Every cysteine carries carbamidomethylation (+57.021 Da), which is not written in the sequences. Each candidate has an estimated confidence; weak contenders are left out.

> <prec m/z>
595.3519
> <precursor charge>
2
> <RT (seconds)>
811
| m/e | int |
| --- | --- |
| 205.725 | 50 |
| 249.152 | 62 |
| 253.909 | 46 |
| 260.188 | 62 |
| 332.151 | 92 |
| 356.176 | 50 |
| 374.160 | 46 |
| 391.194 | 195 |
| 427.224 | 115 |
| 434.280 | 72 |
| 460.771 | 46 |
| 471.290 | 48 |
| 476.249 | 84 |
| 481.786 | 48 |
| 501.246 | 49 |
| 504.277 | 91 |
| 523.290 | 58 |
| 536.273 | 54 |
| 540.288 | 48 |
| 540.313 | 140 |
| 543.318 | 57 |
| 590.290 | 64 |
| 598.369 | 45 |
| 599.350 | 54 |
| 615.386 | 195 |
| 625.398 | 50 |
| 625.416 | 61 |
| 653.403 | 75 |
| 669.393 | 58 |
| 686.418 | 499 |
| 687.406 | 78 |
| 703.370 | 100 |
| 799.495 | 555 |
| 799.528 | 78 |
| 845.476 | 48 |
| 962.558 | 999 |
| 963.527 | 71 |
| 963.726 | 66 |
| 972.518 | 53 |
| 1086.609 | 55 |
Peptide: NLYLAQNLLK
Est. probability: 0.99
Modified residues: none
Monoisotopic mass: 1188.6867 Da
Cleavages seen: 4 of 9
Precursor neutral mass: 1188.689 Da
Labelled peaks:
  391.194 b3
  427.224 int(LAQN)
  476.249 int(YLAQ)
  481.786 y8^2
  504.277 b4
  669.393 y6-NH3
  686.418 y6
  703.370 b6
  799.495 y7
  962.558 y8

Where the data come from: The sample derives from Mus musculus. Sample conditions: method: nanoLC-MS/MS, timsTOF Pro. The proteins underwent trypsin digestion.